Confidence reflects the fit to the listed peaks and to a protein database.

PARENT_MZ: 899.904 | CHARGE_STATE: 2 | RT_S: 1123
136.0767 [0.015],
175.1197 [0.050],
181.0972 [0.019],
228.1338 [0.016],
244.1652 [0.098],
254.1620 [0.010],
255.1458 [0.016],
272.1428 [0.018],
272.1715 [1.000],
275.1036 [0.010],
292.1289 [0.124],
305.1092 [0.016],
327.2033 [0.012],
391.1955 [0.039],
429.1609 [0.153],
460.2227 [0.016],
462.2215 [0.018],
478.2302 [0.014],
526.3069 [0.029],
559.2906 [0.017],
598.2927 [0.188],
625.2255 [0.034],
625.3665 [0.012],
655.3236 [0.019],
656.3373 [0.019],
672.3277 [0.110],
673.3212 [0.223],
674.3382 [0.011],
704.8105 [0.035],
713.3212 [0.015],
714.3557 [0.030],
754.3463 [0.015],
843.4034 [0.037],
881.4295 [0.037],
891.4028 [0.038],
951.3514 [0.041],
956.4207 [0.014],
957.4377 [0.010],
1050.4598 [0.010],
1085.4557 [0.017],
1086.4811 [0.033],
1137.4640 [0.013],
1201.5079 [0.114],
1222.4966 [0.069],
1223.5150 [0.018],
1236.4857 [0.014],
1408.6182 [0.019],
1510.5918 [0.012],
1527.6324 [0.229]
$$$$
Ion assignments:
- 175.1197: y1 +R
- 272.1715: y2 +P
- 598.2927: y5 +PND
- 713.3212: y6 +D
- 956.4207: y8 +NE
- 1085.4557: y9 +E
- 1222.4966: y10 +H
- 1408.6182: y12 +SV
- 704.8105: y12++
- 754.3463: y13++ +V
- 292.1289: b2 +YQ
- 391.1955: b3 +V
- 478.2302: b4 +S
- 714.3557: b6 +VH
- 843.4034: b7 +E
- 957.4377: b8 +N
- 1086.4811: b9 +E
- 1201.5079: b10 +D
- 1527.6324: b13 +PND
- 254.1620: y2-H2O
- 255.1458: y2-NH3
- 275.1036: b2-NH3
- 460.2227: b4-H2O
- 559.2906: b5-H2O
- 1510.5918: b13-NH3
- 891.4028: precursor-NH3++
- 228.1338: int(QV)
- 136.0767: Imm-Y
Match: YQVSVHENEDPNDPR
Conf.: 99%
Monoisotopic mass: 1797.7918 Da
Backbone bonds with an ion: 11 of 14
Protein: Sodium/potassium-transporting ATPase subunit alpha (PSYICH_LOCUS10938, A0A9P0GD64)
Measured neutral mass: 1797.793 Da
Order taken from the database: Y1-Q2, P11-D13

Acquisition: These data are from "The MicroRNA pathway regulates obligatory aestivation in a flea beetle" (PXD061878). Species: Psylliodes chrysocephalus. Sample conditions: material: whole body, adult females (pool of 4). Proteins were cut into peptides with trypsin. Instrument: Q Exactive (fragmentation by HCD).